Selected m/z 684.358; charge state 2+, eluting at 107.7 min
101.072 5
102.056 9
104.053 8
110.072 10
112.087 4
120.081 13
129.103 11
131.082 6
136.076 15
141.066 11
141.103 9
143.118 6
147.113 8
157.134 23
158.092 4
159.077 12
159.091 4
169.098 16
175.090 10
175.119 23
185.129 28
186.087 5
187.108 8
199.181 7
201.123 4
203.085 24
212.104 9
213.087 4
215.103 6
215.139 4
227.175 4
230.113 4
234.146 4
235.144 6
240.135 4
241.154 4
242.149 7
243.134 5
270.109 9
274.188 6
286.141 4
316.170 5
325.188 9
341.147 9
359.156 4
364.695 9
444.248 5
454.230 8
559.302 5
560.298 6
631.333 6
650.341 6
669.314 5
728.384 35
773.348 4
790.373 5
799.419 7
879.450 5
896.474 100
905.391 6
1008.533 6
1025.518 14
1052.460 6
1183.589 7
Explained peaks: 175.119 y1 +R, 560.298 y4 +AQW, 631.333 y5 +A, 728.384 y6 +P, 364.695 y6++, 799.419 y7 +A, 896.474 y8 +P, 1025.518 y9 +E, 1183.589 y11 +GT, 185.129 b2 +LA, 242.149 b3 +G, 879.450 b10, 158.092 y1-NH3, 325.188 b4-H2O, 454.230 b5-H2O, 157.134 a2, 131.082 internal-GT-CO, 141.066 internal-GT-H2O, 141.103 internal-PA-CO, 159.077 internal-GT, 169.098 internal-PA, 212.104 internal-AGT-H2O, 230.113 internal-AGT, 240.135 internal-APA, 359.156 internal-AGTE, 101.072 immonium Q, 102.056 immonium E, 112.087 immonium R-NH3, 159.091 immonium W
Proposed sequence: LAGTEPAPAAQWR (prob. 99%)
Modifications: none | Elemental formula: C61H94N18O18 | Theoretical neutral mass: 1366.6993 Da | Share of listed intensity explained: 61% | Backbone bonds with an ion: 10 of 12 | Protein: Dehydratase MaoC metal-binding domain protein (L490_3901, A0ABR4RB27) | Taxon: Bordetella bronchiseptica | Order not fixed by the main ion series: L1-A2, Q11-W12

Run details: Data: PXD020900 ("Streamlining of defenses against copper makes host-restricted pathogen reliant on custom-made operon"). Taxon: Bordetella bronchiseptica. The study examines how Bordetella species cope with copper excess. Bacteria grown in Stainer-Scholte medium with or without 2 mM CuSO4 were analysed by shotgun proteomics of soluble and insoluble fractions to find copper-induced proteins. The sample: material: cells; medium: Stainer-Scholte medium. Digestion: trypsin. MS/MS acquired on Q Exactive.